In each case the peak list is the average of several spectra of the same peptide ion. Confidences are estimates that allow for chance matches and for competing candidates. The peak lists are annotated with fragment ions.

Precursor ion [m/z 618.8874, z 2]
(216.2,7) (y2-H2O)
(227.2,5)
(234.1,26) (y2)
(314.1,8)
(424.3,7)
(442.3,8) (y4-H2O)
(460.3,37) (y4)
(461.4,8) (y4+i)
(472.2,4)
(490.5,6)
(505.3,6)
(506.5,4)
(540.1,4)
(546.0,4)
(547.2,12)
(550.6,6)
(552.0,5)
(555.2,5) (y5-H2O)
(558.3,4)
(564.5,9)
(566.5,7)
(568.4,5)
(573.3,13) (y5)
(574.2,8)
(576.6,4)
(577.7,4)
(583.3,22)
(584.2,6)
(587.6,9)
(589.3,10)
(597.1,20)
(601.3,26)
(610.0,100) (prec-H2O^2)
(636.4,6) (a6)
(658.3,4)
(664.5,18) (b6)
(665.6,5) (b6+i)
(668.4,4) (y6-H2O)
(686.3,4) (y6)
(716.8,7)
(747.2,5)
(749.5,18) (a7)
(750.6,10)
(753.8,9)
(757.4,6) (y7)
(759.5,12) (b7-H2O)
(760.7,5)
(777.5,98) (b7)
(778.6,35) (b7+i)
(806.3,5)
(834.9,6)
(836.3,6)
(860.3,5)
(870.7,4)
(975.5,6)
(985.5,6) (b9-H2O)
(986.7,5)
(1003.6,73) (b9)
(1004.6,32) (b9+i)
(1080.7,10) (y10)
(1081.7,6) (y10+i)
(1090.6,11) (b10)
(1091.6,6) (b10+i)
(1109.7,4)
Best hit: RPILAILPESK, 0.99
Chemical formula: C57H101N15O15; Matched intensity: 66%; Taxon: Schizosaccharomyces pombe; Order not shown by the fragments: P2-L4, P8-E9

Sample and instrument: The origin of the sample is Schizosaccharomyces pombe. Fragmentation was carried out by CID. Fragment m/z values are accurate only to about 0.5.